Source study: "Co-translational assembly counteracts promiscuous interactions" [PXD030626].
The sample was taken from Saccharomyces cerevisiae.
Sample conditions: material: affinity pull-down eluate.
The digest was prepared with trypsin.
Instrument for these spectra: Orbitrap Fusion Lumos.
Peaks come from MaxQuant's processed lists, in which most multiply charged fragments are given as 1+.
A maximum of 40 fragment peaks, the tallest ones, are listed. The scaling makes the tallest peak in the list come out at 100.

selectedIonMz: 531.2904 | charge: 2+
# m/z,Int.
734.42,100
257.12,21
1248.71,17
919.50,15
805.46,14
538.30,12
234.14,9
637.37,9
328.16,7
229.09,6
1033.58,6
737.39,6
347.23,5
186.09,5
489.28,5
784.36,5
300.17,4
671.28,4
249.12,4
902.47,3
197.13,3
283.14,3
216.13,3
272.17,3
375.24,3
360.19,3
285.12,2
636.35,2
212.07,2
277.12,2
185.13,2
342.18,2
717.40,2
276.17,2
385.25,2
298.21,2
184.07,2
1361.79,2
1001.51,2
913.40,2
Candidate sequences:
  AANAPVYVTR | 99%
Mods: none
Formula: C47H76N14O14
Calculated monoisotopic mass: 1060.5665 Da
Mass error: -0.3 ppm
Share of listed intensity explained: 68%
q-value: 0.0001
From protein: 3-keto-steroid reductase ERG27 (ERG27, Q12452)
Location: 274-283
Species: Saccharomyces cerevisiae
Neutral mass: 1060.566 Da
Order taken from the database: T9-R10
Annotated peaks: 276.17 -> y2+, 375.24 -> y3+, 538.30 -> y4+, 637.37 -> y5+, 734.42 -> y6+, 805.46 -> y7+, 919.50 -> y8+, 257.12 -> b3+, 328.16 -> b4+, 717.40 -> y6-NH3+, 902.47 -> y8-NH3+, 300.17 -> a4+, 186.09 -> AN internal, 197.13 -> PV internal, 283.14 -> NAP internal, 360.19 -> PVY internal